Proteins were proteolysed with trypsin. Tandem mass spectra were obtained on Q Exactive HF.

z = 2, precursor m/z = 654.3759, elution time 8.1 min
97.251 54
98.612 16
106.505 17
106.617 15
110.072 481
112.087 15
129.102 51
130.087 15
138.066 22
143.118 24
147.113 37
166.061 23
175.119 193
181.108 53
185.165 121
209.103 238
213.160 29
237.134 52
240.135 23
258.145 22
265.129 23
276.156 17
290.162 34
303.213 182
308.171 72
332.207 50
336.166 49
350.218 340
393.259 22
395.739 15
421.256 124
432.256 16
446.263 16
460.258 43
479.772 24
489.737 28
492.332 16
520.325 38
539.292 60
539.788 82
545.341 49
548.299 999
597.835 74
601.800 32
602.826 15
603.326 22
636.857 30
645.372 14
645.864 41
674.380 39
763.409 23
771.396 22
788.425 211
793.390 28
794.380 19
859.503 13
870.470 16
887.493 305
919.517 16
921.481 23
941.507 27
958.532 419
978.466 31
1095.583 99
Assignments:
mz,ion
175.119,y1 +R
303.213,y2 +K
432.256,y3 +E
545.341,y4 +I
674.380,y5 +E
788.425,y6 +N
887.493,y7 +V
958.532,y8 +A
479.772,y8++
1095.583,y9 +H
548.299,y9++
597.835,y10++ +V
213.160,b2 +LV
350.218,b3 +H
421.256,b4 +A
520.325,b5 +V
763.409,b7 +NE
771.396,y6-NH3
870.470,y7-NH3
941.507,y8-NH3
539.292,y9-H2O++
539.788,y9-NH3++
332.207,b3-H2O
185.165,a2
393.259,a4
492.332,a5
645.372,precursor-H2O++
645.864,precursor-NH3++
181.108,internal HA-CO
209.103,internal HA
237.134,internal VH
240.135,internal EK-H2O
258.145,internal EK
308.171,internal VHA
110.072,immonium H
112.087,immonium R-NH3
First choice: LVHAVNEIEKR (high, 99%)
Modified residues: none | Calculated mass: 1306.7357 Da | Explained intensity: 86% | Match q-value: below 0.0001 | Observed mass: 1306.737 Da